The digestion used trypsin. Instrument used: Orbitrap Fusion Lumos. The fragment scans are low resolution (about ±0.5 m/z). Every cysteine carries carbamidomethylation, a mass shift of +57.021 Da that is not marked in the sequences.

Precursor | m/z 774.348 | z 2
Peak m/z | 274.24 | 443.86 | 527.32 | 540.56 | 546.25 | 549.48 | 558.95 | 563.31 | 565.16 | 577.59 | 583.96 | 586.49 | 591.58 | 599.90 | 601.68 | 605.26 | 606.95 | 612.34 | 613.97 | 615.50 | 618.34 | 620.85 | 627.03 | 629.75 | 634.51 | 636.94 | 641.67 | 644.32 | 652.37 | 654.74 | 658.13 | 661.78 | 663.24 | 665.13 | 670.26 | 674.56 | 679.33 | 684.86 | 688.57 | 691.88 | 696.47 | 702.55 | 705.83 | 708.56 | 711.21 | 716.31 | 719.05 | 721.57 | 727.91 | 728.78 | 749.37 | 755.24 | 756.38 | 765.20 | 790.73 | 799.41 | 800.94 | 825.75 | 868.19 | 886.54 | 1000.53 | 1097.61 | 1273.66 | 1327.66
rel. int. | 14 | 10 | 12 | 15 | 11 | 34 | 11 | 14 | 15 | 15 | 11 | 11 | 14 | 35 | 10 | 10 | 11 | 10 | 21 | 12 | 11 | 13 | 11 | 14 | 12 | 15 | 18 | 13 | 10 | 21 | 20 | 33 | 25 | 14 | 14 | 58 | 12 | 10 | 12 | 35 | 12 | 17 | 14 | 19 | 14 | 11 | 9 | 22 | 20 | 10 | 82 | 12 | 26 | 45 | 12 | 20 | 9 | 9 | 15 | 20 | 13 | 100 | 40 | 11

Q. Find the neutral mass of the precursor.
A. Multiplying (m/z − 1.00728) by 2 gives a neutral mass of 1546.681 Da.

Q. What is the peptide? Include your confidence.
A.
#1 GYETPNHPYQGER - almost certain

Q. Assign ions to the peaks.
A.
- y5+, 652.37
- y6+, 749.37
- y7+, 886.54
- y7++, 443.86
- y8+, 1000.53
- y9+, 1097.61
- y9++, 549.48
- y10++, 599.90
- y11+, 1327.66
- b7+, 799.41
- b6-H2O+, 644.32
- precursor-H2O++, 765.20